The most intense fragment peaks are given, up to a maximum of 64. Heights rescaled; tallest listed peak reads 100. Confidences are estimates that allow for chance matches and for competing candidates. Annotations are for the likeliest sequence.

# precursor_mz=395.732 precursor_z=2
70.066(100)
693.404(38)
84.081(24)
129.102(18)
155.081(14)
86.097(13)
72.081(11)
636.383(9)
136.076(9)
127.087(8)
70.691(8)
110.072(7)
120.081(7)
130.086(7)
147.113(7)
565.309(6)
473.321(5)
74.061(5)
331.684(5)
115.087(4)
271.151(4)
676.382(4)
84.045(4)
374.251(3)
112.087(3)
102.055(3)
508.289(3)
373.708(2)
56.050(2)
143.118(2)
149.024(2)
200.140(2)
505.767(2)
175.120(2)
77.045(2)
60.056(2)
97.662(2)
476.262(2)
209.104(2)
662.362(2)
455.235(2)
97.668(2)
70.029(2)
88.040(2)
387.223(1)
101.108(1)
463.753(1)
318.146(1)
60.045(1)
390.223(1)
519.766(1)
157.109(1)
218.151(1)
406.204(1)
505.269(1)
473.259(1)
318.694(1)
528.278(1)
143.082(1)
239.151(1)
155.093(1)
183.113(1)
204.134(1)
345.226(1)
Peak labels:
147.113 y1 +K
218.151 y2 +A
374.251 y3 +R
473.321 y4 +V
636.383 y5 +Y
318.694 y5^2
693.404 y6 +G
155.081 b2 +PG
318.146 b3 +Y
129.102 y1-H2O
130.086 y1-NH3
200.140 y2-H2O
676.382 y6-NH3
127.087 a2
387.223 prec-NH3^2
476.262 GYVR internal
70.066 imm. P
72.081 imm. V
84.081 imm. K-NH3
101.108 imm. K
112.087 imm. R-NH3
136.076 imm. Y
Proposed peptide: PGYVRAK - 0.99
Formula: C36H59N11O9; Calculated mass: 789.4497 Da; Share of listed intensity explained: 70%; Bonds covered: 6 of 6; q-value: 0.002; Precursor neutral mass: 789.449 Da

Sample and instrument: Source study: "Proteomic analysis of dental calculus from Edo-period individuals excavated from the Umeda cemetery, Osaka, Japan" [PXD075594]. Experimental condition: organism: Homo sapiens; material: dental calculus (archaeological). Digestion was done with trypsin. The fragmentation method was HCD, and the measurements were made on Q Exactive Plus.